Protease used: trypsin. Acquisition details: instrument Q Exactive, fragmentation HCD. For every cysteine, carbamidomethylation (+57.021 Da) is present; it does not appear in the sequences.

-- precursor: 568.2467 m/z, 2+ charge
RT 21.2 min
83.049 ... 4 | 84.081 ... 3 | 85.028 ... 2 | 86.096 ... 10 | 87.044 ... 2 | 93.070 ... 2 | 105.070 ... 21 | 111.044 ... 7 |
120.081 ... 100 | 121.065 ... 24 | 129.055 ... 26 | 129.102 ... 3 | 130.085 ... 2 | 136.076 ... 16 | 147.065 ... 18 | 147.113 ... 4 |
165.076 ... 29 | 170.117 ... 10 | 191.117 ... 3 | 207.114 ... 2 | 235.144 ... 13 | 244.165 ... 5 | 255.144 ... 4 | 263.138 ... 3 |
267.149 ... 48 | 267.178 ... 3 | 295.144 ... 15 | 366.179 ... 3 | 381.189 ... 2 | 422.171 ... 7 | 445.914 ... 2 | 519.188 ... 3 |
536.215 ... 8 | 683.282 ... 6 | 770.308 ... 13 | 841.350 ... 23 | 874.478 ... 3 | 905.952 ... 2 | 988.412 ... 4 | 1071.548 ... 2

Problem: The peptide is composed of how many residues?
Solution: Peptide length = 9 residues.

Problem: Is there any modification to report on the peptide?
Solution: No modifications to list.

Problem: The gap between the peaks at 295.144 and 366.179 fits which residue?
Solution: The difference is 71.035, which corresponds to alanine (A), residue mass 71.037.

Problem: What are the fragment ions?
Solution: y1 +K (147.11) | y3 +CD (422.17) | y4 +N (536.22) | y5 +F (683.28) | y6 +S (770.31) | y7 +A (841.35) | y8 +F (988.41) | b2 +FF (295.14) | b3 +A (366.18) | y1-H2O (129.10) | y1-NH3 (130.09) | y4-NH3 (519.19) | a2 (267.15) | imm(K-NH3) (84.08) | imm(F) (120.08)

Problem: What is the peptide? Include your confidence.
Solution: FFASFNCDK
Certainty: 0.99

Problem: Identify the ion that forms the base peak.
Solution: m/z 120.081, ion imm(F), the immonium ion of phenylalanine.

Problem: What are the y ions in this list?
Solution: y1, y3, y4, y5, y6, y7 and y8.

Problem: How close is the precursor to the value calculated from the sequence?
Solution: Compared with the calculated m/z (568.2475), the error amounts to -1.4 ppm.